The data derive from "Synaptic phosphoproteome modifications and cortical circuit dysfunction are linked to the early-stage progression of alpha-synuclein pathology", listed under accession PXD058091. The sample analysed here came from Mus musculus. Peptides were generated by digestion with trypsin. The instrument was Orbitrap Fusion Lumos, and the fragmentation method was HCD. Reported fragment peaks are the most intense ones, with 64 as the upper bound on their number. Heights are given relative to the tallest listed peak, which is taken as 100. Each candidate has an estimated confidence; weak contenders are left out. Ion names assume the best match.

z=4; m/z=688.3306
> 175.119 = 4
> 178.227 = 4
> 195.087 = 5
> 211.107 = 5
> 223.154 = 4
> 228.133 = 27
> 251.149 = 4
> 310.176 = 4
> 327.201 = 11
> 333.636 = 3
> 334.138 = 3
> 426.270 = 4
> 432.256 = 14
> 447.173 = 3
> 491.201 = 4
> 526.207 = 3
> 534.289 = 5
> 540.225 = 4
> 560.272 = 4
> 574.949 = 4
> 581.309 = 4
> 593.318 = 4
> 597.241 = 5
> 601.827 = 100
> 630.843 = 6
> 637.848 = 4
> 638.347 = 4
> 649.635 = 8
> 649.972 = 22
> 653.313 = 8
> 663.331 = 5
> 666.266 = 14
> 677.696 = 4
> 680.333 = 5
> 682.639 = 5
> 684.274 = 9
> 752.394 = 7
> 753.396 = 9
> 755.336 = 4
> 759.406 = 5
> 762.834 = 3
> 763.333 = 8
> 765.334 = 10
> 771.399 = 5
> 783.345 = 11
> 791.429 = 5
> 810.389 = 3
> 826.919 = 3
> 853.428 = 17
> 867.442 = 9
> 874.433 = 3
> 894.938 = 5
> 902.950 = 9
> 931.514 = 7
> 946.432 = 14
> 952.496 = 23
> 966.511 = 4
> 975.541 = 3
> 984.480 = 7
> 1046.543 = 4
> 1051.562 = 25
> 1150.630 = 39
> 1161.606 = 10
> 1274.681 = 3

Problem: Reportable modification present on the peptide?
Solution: Yes: carbamidomethylation on C4.

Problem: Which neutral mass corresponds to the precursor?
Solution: The value is 2749.293 Da, the product of (m/z − 1.00728) and 4.

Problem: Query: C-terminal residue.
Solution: Lysine, written K.

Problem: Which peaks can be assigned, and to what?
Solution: 534.289 (y6), 663.331 (y7 +E), 791.429 (y8 +K), 975.541 (y10 +AL), 1161.606 (y12 +GE), 581.309 (y12^2), 1274.681 (y13 +I), 637.848 (y13^2), 874.433 (y17^2), 902.950 (y18^2 +G), 984.480 (y19^2 +Y), 251.149 (b2 +HI), 526.207 (b4 +DC[+57.0215]), 597.241 (b5 +A), 684.274 (b6 +S), 783.345 (b7 +V), 666.266 (b6-H2O), 333.636 (b6-H2O^2), 765.334 (b7-H2O), 223.154 (a2), 638.347 (y13^2 M+1)

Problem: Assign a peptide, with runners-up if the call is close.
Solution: HIDC[+57.0215]ASVYGNETEIGEALKESVGSGK, probability 99%